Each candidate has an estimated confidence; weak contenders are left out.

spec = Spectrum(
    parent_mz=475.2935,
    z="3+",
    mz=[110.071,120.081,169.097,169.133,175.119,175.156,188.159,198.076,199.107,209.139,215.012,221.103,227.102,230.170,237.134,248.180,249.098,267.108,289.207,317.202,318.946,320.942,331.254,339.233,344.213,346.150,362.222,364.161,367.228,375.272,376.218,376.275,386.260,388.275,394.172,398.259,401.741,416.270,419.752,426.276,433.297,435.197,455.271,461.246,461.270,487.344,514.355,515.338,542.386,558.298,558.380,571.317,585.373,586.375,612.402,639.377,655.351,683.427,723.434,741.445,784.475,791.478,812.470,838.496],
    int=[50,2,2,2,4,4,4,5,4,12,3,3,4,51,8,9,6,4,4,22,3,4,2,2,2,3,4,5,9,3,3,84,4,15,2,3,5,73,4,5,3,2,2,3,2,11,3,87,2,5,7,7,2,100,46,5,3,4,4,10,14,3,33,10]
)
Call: [TMT6plex]-SVVAPEHVK[TMT6plex]
Est. probability: 99%
Other contenders: none
Modifications: a TMT 6/10/11-plex tag on the N-terminus and a TMT 6/10/11-plex tag on K9
Molecular formula: C59[13C]8H112N14[15N]2O17
Monoisotopic mass: 1422.8600 Da
Bonds covered: 7 of 8
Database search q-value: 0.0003
Precursor neutral mass: 1422.859 Da
Peak identities:
ion	m/z
immonium H	110.071
int AP	169.097
int PE-CO	199.107
int HV-CO	209.139
int PE	227.102
tag ion	230.170
int HV	237.134
int EH-H2O	249.098
int EH	267.108
a1	289.207
b1	317.202
int PEH-H2O	346.150
y4-H2O^2	362.222
int PEH	364.161
y1	376.275
a2	388.275
b2-H2O	398.259
b2	416.270
y5^2	419.752
int APEH	435.197
y6^2	455.271
a3	487.344
b3	515.338
a4	558.380
b4	586.375
y3	612.402
b5	683.427
y4-H2O	723.434
y4	741.445
a6	784.475
b6	812.470
y5	838.496

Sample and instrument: Sample: Mus musculus. Conditions of this sample: strain: C57BL/6J; genotype: wild type. Protease used: trypsin. Recorded on Orbitrap Fusion Lumos.